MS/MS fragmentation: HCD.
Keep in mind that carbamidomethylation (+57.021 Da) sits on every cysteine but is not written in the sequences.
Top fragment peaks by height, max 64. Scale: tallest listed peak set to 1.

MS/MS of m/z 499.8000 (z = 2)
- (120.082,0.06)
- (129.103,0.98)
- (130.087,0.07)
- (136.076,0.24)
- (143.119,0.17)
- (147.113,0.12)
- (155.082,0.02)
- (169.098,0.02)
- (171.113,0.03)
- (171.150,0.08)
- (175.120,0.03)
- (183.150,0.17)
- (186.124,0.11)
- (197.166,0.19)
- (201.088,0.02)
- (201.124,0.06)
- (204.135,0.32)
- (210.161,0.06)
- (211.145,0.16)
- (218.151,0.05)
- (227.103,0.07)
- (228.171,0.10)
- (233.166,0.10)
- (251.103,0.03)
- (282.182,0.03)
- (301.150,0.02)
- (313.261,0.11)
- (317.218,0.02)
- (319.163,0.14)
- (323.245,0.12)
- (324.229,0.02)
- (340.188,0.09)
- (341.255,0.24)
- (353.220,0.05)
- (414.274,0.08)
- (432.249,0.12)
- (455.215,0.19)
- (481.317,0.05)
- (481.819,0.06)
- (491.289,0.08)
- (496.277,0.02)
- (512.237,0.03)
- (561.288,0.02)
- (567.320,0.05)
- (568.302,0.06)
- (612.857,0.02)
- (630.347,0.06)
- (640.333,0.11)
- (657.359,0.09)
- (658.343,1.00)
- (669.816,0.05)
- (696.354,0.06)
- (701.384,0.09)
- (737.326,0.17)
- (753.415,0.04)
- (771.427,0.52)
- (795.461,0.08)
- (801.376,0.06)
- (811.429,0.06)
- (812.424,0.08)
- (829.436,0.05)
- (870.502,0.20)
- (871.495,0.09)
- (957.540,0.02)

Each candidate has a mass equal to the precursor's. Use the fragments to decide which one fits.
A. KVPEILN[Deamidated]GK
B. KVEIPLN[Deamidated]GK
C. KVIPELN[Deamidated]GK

(C)
The number of matched b and y ions is 8 for A, 8 for B and 11 for C.

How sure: very strong
Peak annotations:
mz,ion
147.113,y1
204.135,y2
319.163,y3
432.249,y4
561.288,y5
658.343,y6
771.427,y7
870.502,y8
228.171,b2
341.255,b3
795.461,b7
129.103,y1-H2O
130.087,y1-NH3
186.124,y2-H2O
301.150,y3-H2O
640.333,y6-H2O
753.415,y7-H2O
210.161,b2-H2O
211.145,b2-NH3
323.245,b3-H2O
324.229,b3-NH3
313.261,a3
491.289,p-NH3^2
227.103,internal-PE
340.188,internal-IPE
455.215,internal-PELN[Deamidated]
512.237,internal-PELN[Deamidated]G